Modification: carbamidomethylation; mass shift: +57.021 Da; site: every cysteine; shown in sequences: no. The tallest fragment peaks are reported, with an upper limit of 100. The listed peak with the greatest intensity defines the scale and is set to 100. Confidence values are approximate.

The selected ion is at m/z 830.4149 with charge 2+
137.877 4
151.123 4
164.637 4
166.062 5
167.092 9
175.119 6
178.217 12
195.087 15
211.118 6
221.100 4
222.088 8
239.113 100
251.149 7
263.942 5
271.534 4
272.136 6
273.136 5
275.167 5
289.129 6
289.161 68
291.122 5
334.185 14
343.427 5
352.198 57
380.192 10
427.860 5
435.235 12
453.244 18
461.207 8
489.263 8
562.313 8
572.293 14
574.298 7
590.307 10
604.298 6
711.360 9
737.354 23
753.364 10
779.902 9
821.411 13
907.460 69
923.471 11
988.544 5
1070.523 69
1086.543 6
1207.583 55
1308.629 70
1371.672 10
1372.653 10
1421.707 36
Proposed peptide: THLTHYGIYLGDNR, 99%
Modified residues: none
Calculated mass: 1658.8165 Da
Precursor mass error: -0.8 ppm
Matched intensity: 83%
Bonds covered: 10 of 13
Protein: Lecithin retinol acyltransferase (LRAT, O95237)
Protein positions: 56-69
Species: Homo sapiens
Neutral mass: 1658.815 Da
Order not shown by the fragments: T1-H2, G7-I8, G11-D12
Assigned peaks: 175.119 is y1+; 211.118 is a2+; 221.100 is b2-H2O+; 239.113 is b2+; 251.149 is HL internal; 272.136 is y2-NH3+; 289.161 is y2+; 334.185 is b3-H2O+; 352.198 is b3+; 435.235 is b4-H2O+; 453.244 is b4+; 461.207 is y4+; 572.293 is b5-H2O+; 574.298 is y5+; 590.307 is b5+; 604.298 is y10++; 711.360 is y12++; 737.354 is y6+; 753.364 is b6+; 821.411 is p-H2O++; 907.460 is y8+; 923.471 is b8+; 1070.523 is y9+; 1086.543 is b9+; 1207.583 is y10+; 1308.629 is y11+; 1371.672 is b12+; 1421.707 is y12+

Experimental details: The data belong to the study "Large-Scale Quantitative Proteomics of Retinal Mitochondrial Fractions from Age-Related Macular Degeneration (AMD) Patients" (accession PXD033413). The sample was sourced from Homo sapiens. Proteins were subjected to digestion with trypsin. Instrument: Orbitrap Fusion Lumos.